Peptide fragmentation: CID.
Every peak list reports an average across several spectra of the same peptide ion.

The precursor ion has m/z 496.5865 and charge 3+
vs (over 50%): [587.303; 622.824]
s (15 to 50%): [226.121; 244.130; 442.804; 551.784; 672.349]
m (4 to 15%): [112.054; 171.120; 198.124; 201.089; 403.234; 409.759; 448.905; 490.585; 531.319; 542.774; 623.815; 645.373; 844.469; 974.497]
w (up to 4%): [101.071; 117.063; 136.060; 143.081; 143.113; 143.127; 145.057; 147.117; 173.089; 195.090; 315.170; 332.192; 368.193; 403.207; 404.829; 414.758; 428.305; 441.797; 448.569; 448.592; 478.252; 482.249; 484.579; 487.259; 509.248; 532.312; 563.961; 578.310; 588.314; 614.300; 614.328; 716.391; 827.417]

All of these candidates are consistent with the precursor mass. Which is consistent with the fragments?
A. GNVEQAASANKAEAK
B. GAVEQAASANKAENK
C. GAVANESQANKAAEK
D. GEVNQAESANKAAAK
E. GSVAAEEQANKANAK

Which one? E, GSVAAEEQANKANAK. Count of matched b and y ions: 1 for A, 2 for B, 1 for C, 1 for D and 15 for E.

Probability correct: 0.99
Marked peaks: 147.117 -> y1; 332.192 -> y3; 403.234 -> y4; 531.319 -> y5; 645.373 -> y6; 716.391 -> y7; 844.469 -> y8; 487.259 -> y9²⁺; 551.784 -> y10²⁺; 587.303 -> y11²⁺; 622.824 -> y12²⁺; 672.349 -> y13²⁺; 448.569 -> y13³⁺; 145.057 -> b2; 244.130 -> b3; 315.170 -> b4; 827.417 -> y8-NH3; 478.252 -> y9-H2O²⁺; 542.774 -> y10-H2O²⁺; 578.310 -> y11-H2O²⁺; 614.300 -> y12-NH3²⁺; 226.121 -> b3-H2O; 368.193 -> b5-H2O; 117.063 -> a2; 490.585 -> parent-H2O³⁺; 143.081 -> int AA; 201.089 -> int AE; 101.071 -> Q immonium